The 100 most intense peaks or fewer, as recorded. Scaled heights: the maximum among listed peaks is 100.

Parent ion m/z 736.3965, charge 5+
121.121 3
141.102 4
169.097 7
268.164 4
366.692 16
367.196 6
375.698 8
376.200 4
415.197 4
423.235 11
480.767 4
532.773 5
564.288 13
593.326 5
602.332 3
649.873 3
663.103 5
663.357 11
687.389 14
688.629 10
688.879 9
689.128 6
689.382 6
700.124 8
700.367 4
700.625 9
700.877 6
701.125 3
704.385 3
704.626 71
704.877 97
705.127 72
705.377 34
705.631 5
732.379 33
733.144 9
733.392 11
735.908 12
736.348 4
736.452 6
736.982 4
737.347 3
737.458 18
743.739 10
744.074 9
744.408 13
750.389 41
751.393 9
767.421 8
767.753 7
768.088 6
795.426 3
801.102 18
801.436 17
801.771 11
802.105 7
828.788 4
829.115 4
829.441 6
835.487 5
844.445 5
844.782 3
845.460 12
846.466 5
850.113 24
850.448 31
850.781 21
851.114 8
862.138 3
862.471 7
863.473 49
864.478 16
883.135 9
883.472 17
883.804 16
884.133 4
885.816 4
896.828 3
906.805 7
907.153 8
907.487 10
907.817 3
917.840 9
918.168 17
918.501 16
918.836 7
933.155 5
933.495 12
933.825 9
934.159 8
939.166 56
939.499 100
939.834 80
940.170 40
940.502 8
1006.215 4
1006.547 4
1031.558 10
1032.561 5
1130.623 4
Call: [iTRAQ8plex]-SGDVSLPAVM[Oxidation]TAPLRPDIVQFVHTNM[Oxidation]NK[iTRAQ8plex] 0.99
PTMs: an iTRAQ 8-plex tag on the N-terminus, oxidation on M10, oxidation on M26 and an iTRAQ 8-plex tag on K28; Formula: C147[13C]14H265N43[15N]2O48S2; Calculated monoisotopic mass: 3676.9530 Da; Precursor error: -1.9 ppm; Share of listed intensity explained: 55%; Cleavages seen: 13 of 27; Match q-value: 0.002; Neutral mass: 3676.946 Da
Fragment annotation: 532.773: y6(2+), 883.472: y12(2+), 743.739: y16(3+), 767.421: y17(3+), 801.102: y18(3+), 850.113: y19(3+), 883.135: y20(3+), 906.805: y21(3+), 939.166: y22(3+), 564.288: b3, 663.357: b4, 750.389: b5, 863.473: b6, 1031.558: b8, 1130.623: b9, 917.840: b23(3+), 732.379: b5-18, 845.460: b6-18, 268.164: int(PAV), 415.197: int(PAVM[Oxidation]), 700.367: int(PDIVQF), 121.121: tag reporter, 744.074: y16(3+)+i, 744.408: y16(3+)+2i, 751.393: b5+i, 767.753: y17(3+)+i, 768.088: y17(3+)+2i, 801.436: y18(3+)+i, 801.771: y18(3+)+2i, 802.105: y18(3+)+3i, 846.466: b6-18+i, 850.448: y19(3+)+i, 850.781: y19(3+)+2i, 851.114: y19(3+)+3i, 864.478: b6+i, 918.168: b23(3+)+i, 918.501: b23(3+)+2i, 918.836: b23(3+)+3i, 939.499: y22(3+)+i, 939.834: y22(3+)+2i, 940.170: y22(3+)+3i, 1032.561: b8+i

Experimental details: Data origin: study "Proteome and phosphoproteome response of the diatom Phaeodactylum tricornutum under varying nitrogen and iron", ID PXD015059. Species of origin: Phaeodactylum tricornutum. enzyme=trypsin. The data come from LTQ Orbitrap Velos.